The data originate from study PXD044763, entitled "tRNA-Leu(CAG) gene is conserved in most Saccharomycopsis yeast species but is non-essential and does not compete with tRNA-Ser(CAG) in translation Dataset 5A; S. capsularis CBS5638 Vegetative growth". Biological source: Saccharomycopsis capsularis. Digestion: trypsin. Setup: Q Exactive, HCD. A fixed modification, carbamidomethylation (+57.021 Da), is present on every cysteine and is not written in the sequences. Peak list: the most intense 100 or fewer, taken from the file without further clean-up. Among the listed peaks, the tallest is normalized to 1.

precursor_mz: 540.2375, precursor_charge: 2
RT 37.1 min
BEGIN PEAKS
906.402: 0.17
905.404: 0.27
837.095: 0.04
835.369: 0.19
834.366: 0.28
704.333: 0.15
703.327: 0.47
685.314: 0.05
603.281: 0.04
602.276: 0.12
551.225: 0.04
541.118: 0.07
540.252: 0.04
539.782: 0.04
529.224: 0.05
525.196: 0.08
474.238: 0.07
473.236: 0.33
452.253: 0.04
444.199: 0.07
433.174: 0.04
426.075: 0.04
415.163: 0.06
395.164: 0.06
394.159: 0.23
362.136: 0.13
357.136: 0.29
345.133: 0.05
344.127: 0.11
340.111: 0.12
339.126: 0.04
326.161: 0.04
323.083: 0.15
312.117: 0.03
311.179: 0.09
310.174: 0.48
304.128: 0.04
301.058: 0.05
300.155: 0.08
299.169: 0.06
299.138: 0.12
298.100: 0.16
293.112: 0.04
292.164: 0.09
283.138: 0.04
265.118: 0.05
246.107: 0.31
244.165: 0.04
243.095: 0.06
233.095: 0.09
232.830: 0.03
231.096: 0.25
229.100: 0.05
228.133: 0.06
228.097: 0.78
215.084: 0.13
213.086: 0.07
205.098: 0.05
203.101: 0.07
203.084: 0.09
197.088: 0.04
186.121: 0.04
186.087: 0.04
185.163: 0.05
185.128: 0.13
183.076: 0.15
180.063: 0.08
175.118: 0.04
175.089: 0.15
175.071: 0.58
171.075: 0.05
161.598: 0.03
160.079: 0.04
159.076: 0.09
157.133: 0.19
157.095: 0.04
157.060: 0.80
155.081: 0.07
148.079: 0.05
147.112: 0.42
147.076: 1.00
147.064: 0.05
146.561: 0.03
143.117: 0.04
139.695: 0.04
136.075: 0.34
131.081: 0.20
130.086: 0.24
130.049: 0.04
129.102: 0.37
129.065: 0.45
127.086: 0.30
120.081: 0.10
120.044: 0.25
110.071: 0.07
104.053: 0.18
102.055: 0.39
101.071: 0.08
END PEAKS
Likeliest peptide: unknown
Observed mass: 1078.460 Da